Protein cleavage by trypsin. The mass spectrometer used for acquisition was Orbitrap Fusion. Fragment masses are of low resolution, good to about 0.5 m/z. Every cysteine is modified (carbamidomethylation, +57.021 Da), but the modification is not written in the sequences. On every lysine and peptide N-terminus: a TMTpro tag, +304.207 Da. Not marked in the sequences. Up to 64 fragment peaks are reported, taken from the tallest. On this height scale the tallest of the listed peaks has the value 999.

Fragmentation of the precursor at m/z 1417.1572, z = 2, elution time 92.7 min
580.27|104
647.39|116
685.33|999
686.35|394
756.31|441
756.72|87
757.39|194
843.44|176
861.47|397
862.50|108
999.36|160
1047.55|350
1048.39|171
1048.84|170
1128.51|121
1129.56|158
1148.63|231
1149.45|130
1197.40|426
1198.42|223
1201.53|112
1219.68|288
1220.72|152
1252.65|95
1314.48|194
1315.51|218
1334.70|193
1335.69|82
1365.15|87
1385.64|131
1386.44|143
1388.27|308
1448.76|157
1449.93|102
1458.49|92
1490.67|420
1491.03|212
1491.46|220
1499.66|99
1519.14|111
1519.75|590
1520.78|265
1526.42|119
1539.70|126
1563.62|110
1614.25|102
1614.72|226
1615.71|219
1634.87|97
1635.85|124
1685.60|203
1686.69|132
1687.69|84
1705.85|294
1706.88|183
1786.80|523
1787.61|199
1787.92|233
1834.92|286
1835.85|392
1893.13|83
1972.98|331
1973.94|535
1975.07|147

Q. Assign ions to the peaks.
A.
685.33 y6
756.31 y7 +A
999.36 y10 +GGE
1128.51 y11 +E
1314.48 y13 +GE
1385.64 y14 +A
1499.66 y15 +N
1614.72 y16 +D
1685.60 y17 +A
1786.80 y18 +T
1972.98 y19 +W
647.39 b3 +DNL
861.47 b5 +TL
1047.55 b6 +W
1148.63 b7 +T
1219.68 b8 +A
1334.70 b9 +D
1448.76 b10 +N
1519.75 b11 +A
1705.85 b13 +GE
1834.92 b14 +E
843.44 b5-18
686.35 y6 iso1
862.50 b5 iso1
1048.39 b6 iso1
1149.45 b7 iso1
1220.72 b8 iso1
1335.69 b9 iso1
1449.93 b10 iso1
1520.78 b11 iso1
1615.71 y16 iso1
1686.69 y17 iso1
1706.88 b13 iso1
1787.61 y18 iso1
1835.85 b14 iso1

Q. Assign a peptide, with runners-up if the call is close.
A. DNLTLWTADNAGEEGGEAPQEPQS (99%)

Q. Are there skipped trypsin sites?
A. There are none.